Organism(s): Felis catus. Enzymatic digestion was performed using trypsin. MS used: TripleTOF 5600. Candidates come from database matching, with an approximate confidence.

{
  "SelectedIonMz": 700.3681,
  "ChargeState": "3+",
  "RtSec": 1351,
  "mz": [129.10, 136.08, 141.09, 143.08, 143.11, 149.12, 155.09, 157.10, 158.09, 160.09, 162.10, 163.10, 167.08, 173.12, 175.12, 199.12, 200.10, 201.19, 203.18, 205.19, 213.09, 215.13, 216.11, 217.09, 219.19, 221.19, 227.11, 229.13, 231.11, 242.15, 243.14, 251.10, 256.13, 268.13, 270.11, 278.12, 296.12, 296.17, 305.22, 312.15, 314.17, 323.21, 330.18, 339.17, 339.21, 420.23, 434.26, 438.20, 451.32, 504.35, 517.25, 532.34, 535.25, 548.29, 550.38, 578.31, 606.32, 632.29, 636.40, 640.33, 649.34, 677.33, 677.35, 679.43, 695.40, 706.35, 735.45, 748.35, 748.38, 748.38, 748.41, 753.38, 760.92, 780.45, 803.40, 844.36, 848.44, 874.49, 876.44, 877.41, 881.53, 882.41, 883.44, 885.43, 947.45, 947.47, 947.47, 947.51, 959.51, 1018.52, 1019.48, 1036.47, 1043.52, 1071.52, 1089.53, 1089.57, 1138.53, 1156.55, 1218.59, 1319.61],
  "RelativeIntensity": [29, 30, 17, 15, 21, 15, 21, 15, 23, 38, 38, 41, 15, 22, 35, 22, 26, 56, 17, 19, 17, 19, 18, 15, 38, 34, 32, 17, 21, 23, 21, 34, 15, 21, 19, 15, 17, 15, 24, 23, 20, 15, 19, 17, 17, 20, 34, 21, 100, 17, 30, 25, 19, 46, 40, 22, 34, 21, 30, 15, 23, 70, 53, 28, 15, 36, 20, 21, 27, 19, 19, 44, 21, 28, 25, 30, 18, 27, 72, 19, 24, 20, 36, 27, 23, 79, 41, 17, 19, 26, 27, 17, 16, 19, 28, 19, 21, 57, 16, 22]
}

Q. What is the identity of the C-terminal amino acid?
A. Lysine, written K.

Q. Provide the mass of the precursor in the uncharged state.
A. 2098.082 Da, obtained as 3 × (m/z − 1.00728).

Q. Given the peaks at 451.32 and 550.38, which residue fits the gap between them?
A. Subtraction gives 99.06, which matches the residue mass of valine (V) (99.07).

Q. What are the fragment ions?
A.
* 451.32 = y1 +K(itraq8)
* 550.38 = y2 +V
* 679.43 = y3 +E
* 881.53 = y5 +TT
* 434.26 = b1 +(itraq8)-E
* 548.29 = b2 +N
* 677.33 = b3 +E
* 748.38 = b4 +A
* 876.44 = b5 +Q
* 947.47 = b6 +A
* 1018.52 = b7 +A
* 1089.53 = b8 +A
* 1218.59 = b9 +E
* 1319.61 = b10 +T
* 1071.52 = b8-H2O
* 649.34 = a3
* 848.44 = a5
* 305.22 = cleaved tag

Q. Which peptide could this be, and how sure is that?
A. (itraq8)-ENEAQAAAETTEVK(itraq8)
Confidence: 0.99
Runners-up: none in contention

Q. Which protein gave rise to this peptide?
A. Brain abundant membrane attached signal protein 1 (BASP1, A0ABI7YMM6), residues 59 to 72.

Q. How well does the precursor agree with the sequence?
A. Error -8.5 ppm vs. calculated m/z 700.3741.

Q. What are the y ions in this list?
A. y1, y2, y3 and y5.